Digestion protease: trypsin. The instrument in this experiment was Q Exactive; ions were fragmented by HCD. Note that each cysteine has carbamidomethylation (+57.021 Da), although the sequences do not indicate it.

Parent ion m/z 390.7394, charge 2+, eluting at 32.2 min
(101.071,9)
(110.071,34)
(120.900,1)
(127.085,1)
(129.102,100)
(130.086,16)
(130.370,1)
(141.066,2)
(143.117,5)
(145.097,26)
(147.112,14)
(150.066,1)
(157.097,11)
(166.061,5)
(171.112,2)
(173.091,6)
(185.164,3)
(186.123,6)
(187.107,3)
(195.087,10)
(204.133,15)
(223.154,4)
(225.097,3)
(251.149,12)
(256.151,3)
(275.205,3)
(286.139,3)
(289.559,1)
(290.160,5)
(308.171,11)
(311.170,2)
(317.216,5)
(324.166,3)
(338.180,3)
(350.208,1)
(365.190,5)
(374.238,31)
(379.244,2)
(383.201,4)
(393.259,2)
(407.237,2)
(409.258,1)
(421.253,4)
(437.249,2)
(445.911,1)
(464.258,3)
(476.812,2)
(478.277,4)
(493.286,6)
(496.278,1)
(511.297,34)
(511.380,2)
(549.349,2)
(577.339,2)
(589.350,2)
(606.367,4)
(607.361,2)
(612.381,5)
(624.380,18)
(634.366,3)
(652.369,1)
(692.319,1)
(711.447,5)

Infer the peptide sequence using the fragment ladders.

Precursor m/z = 390.7394, charge = 2+, neutral mass = 779.464 Da.

We read the y series from the C-terminus, starting from water plus a proton (19.018):
y1 147.112: +128.094 = K
y2 204.133: +57.021 = G
y3 317.216: +113.083 = L/I
y4 374.238: +57.022 = G
y5 511.297: +137.059 = H
y6 624.380: +113.083 = L/I
From the last y ion to the intact peptide (MH+): 156.09 = a mass that would fit R, or G + V

b ladder, starting at 1.007 for a proton, read from the N-terminus:
b? 157.097: +156.090 = a mass that would fit R, or G + V
b? 407.237: +250.140 = a mass that would fit H + L/I
b? 464.258: +57.021 = G
b? 577.339: +113.081 = L/I
b? 634.366: +57.027 = G
From the last b ion to the whole peptide (MH+ - H2O): 128.09 = K

Sequence with mass gaps: [156.090]LHGLGK. L = Leu or Ile.

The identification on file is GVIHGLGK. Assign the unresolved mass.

Gap 156.090 -> GV (156.090)
The peptide's calculated mass is 779.465 Da.

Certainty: high, 99%
Peak assignments: 110.071 (H immonium); 129.102 (a2); 130.086 (y1-NH3); 143.117 (internal-GL-CO); 147.112 (y1); 157.097 (b2); 171.112 (internal-GL); 186.123 (y2-H2O); 187.107 (y2-NH3); 195.087 (internal-HG); 204.133 (y2); 223.154 (internal-IH-CO); 251.149 (internal-IH); 256.151 (y5²⁺); 308.171 (internal-IHG); 317.216 (y3); 365.190 (internal-HGLG); 374.238 (y4); 379.244 (a4); 407.237 (b4); 421.253 (internal-IHGL); 464.258 (b5); 511.297 (y5); 549.349 (a6); 577.339 (b6); 606.367 (a7); 624.380 (y6); 634.366 (b7)